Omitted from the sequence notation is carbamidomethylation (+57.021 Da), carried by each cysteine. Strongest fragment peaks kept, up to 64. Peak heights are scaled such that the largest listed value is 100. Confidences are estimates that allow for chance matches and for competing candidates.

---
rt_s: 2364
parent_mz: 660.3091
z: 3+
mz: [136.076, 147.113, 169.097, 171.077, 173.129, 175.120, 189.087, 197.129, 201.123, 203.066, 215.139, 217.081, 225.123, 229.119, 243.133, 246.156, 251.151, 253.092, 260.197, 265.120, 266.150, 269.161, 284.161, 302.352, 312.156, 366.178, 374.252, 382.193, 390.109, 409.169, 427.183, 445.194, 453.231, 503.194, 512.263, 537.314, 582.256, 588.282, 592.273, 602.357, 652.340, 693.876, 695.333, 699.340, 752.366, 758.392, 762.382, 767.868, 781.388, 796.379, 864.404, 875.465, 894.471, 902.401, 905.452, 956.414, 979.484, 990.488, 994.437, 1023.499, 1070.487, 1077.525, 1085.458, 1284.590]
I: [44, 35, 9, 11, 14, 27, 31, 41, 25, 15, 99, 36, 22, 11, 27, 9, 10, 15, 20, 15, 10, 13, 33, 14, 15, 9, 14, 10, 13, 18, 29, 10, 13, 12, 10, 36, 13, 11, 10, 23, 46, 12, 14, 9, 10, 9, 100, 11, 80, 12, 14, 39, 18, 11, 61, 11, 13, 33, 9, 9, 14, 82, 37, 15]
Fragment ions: y1 175.120 | y2 246.156 | y3 374.252 | y4 537.314 | y4 2+ 269.161 | y5 652.340 | y6 781.388 | y7 894.471 | y8 1023.499 | y8 2+ 512.263 | y9 2+ 592.273 | y10 1284.590 | y11 2+ 699.340 | y12 2+ 767.868 | y14 3+ 588.282 | b2 217.081 | b4 445.194 | b5 582.256 | b6 695.333 | b7 796.379 | b8 956.414 | b9 1085.458 | y6-H2O 2+ 382.193 | b3-H2O 312.156 | b4-H2O 427.183 | a2 189.087 | int. LDH 366.178 | imm Y 136.076
Proposed sequence: SELDHLTCELEDYKAR
ID confidence: almost certain, 99%
Could also be: none close
Monoisotopic mass: 1977.9102 Da
Mass error: -2.4 ppm
Matched intensity: 39%
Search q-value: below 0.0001
Another precursor seems to contribute: ELSDICNDILK, 2+, precursor 660.33. Ions: y1 147.113 | b2 243.133 | y2 260.197 | y6 762.382 | y7 875.465 | y8 990.488 | y9 1077.525

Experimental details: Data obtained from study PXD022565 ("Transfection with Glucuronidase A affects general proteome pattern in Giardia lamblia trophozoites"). Source species: Giardia duodenalis assemblage B. Recorded for this sample: strain: WBC6; material: trophozoites; genotype: wild type (untransfected); medium: modified TYI-S-33. Proteins were cut into peptides with trypsin. Which instrument and fragmentation? Q Exactive HF and HCD.